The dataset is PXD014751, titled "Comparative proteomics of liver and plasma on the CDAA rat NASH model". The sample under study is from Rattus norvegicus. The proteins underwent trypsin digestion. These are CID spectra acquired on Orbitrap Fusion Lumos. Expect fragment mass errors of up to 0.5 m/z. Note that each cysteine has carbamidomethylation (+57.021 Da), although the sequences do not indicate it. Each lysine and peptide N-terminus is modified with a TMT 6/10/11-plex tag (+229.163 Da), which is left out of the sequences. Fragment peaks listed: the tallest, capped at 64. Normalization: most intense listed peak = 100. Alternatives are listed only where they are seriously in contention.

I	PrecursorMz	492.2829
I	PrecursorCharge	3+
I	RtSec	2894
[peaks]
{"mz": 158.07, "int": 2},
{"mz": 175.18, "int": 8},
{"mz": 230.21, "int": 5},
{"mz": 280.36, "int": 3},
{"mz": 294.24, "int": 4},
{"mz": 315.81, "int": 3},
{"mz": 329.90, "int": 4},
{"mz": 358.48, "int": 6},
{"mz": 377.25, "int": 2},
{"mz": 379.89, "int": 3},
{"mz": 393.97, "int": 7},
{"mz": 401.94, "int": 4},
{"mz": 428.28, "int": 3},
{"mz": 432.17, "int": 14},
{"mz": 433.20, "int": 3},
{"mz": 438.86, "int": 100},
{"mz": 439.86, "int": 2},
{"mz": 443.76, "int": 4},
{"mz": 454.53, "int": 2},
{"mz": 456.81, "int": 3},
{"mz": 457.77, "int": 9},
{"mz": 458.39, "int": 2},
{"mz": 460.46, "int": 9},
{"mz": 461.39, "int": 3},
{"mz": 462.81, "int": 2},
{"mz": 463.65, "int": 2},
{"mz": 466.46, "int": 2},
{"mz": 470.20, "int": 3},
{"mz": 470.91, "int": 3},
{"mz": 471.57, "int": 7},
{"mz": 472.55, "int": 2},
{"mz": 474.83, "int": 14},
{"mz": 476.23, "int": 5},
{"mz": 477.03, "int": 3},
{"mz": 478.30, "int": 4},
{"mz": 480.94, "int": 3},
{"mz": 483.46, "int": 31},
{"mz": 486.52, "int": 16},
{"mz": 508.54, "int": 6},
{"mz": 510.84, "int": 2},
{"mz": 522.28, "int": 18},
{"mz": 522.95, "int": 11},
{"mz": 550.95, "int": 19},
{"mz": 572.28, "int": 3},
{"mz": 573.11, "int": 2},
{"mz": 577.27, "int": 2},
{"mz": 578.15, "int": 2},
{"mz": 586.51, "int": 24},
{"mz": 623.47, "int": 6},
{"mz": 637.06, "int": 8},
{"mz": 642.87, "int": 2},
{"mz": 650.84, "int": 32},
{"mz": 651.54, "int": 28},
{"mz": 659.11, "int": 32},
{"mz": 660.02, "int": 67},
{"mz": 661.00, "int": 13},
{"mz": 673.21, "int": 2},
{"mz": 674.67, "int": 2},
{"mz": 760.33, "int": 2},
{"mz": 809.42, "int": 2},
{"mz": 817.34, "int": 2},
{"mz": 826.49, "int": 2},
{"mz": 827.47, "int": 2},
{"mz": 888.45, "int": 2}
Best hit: KAGAQEGAER (prob. 0.99)
Theoretical neutral mass: 1473.8305 Da | Explained intensity: 25% | Bonds covered: 8 of 9 | Cleavage: one end was not made by the enzyme
Peak labels:
y1	175.18
y4	432.17
y7	760.33
y8	817.34
y9	888.45
b5²⁺	457.77
b6²⁺	522.28
b7²⁺	550.95
b8²⁺	586.51
b9²⁺	650.84
p-H2O³⁺	486.52
y4 isotope	433.20